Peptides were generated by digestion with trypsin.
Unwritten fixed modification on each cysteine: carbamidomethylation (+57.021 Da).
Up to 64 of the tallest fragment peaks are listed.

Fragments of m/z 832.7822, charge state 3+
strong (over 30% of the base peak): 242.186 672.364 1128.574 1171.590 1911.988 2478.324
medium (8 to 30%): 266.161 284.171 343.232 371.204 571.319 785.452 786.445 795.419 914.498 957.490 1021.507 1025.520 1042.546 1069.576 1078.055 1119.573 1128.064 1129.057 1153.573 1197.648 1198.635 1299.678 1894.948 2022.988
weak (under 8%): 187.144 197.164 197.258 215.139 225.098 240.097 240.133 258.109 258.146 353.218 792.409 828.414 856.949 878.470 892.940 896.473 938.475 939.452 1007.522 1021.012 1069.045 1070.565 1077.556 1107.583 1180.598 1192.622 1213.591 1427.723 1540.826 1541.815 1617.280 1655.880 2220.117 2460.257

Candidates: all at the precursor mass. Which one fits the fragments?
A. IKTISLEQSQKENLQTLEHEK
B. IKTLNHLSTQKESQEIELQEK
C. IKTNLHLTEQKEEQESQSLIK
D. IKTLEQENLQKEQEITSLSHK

Result: D, IKTLEQENLQKEQEITSLSHK.

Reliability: 0.99
Assignments:
* 242.186 = b2+
* 672.364 = y6+
* 1911.988 = y16+
* 1171.590 = y10+
* 1119.573 = y19-NH3++
* 1042.546 = y9+
* 1894.948 = y16-NH3+
* 1299.678 = y11+
* 914.498 = y8+
* 785.452 = y7+
* 371.204 = y3+
* 571.319 = y5+
* 284.171 = y2+
* 1128.064 = y19++
* 1197.648 = b10+
* 343.232 = b3+
* 1069.576 = b9+
* 2022.988 = y17-H2O+
* 1025.520 = y9-NH3+
* 266.161 = y2-H2O+
* 1153.573 = y10-H2O+
* 187.144 = int(TL-CO)
* 215.139 = int(TL)
* 896.473 = y8-H2O+
* 240.133 = int(KE-H2O)
* 225.098 = int(SH)
* 1069.045 = y18-NH3++
* 1427.723 = y12+
* 258.146 = int(KE)
* 258.109 = int(EQ)
* 1021.012 = y17++
* 1180.598 = b10-NH3+
* 1077.556 = y18++
* 240.097 = int(EQ-H2O)
* 1540.826 = y13+